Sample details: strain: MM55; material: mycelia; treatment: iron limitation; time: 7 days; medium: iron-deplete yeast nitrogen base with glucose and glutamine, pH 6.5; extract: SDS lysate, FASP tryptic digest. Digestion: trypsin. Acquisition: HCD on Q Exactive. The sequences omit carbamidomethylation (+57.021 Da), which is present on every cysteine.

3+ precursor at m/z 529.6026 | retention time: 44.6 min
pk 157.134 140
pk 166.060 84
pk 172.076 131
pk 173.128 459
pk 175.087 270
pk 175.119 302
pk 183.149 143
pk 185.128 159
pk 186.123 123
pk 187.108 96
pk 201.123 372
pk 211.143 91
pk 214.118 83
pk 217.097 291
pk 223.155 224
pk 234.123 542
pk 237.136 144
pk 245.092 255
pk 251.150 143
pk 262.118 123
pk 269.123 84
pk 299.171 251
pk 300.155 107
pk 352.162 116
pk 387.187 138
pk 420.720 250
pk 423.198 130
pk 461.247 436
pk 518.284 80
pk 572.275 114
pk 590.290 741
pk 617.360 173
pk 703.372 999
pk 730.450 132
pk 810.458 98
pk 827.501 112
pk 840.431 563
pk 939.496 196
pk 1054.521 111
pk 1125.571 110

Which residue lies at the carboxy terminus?
The residue is arginine (R).

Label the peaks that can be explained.
y1 +R (175.119); y4 +GTQ (461.247); y5 +E (590.290); y6 +I (703.372); y7 +H (840.431); y7^2 (420.720); y8 +V (939.496); y9 +D (1054.521); y10 +A (1125.571); b2 +NF (262.118); y5-H2O (572.275); b2-NH3 (245.092); a2 (234.123); internal LA-CO (157.134); internal SL-CO (173.128); internal LA (185.128); internal SL (201.123); internal HI-CO (223.155); internal VH (237.136); internal HI (251.150); internal LAD (300.155); internal DVH (352.162); internal SLAD (387.187); internal ADVH (423.198)

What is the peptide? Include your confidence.
NFSLADVHIEGTQR
Estimated confidence: 99%
Next best: nothing close

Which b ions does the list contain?
b2.